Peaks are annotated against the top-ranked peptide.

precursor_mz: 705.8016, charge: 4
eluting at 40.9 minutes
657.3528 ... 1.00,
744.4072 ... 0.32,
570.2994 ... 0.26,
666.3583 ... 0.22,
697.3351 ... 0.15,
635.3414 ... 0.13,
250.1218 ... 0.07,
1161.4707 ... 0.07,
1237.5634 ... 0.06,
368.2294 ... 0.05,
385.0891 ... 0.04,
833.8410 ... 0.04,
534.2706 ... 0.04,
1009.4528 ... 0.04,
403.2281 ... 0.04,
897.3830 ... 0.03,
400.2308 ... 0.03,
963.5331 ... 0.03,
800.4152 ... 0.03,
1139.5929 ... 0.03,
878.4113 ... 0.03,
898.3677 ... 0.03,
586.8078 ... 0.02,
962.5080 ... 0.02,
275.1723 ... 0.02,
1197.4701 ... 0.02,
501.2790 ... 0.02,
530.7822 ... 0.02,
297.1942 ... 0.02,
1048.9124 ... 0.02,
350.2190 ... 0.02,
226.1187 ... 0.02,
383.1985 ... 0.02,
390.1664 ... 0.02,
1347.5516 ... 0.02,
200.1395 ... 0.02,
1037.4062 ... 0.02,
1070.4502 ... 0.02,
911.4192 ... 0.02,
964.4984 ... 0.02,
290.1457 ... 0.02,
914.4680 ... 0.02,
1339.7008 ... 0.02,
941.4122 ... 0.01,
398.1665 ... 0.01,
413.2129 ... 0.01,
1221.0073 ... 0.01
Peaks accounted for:
m/z 250.1218: y2 +CK
m/z 941.4122: y7
m/z 1070.4502: y8 +E
m/z 1347.5516: y10 +YN
m/z 833.8410: y13++ +GFD
m/z 898.3677: y14++ +E
m/z 1048.9124: y17++ +GDE
m/z 1161.4707: y19++ +PQ
m/z 878.4113: b9-H2O
Peptide matches:
- MPAKAPQGDEEGFDYNEEQRYDCK (0.90)
Mods: none; Chemical formula: C119H174N32O44S2; Theoretical neutral mass: 2819.1803 Da; Error: -1.1 ppm; Cleavages seen: 8 of 23; Observed mass: 2819.177 Da

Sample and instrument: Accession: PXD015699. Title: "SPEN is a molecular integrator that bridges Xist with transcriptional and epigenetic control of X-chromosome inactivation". Sample organism: Mus musculus. Sample details: material: nuclear extract; extract: GFP-trap immunoprecipitate. Protein cleavage by trypsin. The instrument was Q Exactive HF-X, and the fragmentation method was HCD.